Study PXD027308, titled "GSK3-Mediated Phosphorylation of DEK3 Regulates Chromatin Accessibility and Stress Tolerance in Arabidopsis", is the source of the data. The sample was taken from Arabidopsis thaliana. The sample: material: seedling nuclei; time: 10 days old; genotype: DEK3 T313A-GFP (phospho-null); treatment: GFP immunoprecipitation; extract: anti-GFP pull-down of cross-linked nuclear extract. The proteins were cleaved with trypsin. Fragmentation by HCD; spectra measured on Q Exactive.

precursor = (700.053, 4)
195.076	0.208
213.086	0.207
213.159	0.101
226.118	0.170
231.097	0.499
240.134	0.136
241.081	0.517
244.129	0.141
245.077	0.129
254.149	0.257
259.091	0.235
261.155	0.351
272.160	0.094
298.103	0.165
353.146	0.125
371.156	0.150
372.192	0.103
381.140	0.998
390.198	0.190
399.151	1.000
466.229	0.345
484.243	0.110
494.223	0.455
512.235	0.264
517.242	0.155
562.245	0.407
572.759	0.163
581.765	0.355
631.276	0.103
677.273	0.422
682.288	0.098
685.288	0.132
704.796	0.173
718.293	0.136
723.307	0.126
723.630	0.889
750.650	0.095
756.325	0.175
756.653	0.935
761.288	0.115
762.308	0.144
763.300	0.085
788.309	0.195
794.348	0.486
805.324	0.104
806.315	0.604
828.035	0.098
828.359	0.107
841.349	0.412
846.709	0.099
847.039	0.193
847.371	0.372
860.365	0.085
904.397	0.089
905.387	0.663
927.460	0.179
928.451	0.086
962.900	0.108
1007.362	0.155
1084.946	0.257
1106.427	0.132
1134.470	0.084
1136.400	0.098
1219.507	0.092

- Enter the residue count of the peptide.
  The peptide is 25 residues long.

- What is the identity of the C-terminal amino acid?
  K, that is, lysine.

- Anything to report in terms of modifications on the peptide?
  Yes. Present: deamidation on N20.

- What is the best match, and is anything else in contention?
    EEGTLVDEDKGTDMDEKVEN[Deamidated]GDENK (high, 99%)

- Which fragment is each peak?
  y2 (261.155) | y3 (390.198) | y5 (562.245) | y6 (677.273) | y7 (806.315) | y8 (905.387) | y9^2 (517.242) | y10^2 (581.765) | y12^2 (704.796) | y13^2 (762.308) | y15^2 (841.349) | y17^2 (962.900) | y18^3 (685.288) | y19^2 (1084.946) | y19^3 (723.630) | y20^2 (1134.470) | y20^3 (756.653) | y21^3 (794.348) | y22^3 (828.035) | y23^3 (847.039) | b2 (259.091) | y2-NH3 (244.129) | y3-H2O (372.192) | y7-H2O (788.309) | y10-H2O^2 (572.759) | b2-H2O (241.081) | b3-H2O (298.103) | b4-H2O (399.151) | b5-H2O (512.235) | a2 (231.097) | LV internal (213.159) | DE internal (245.077) | GTL-H2O internal (254.149) | GTL internal (272.160) | y23^3 iso1 (847.371)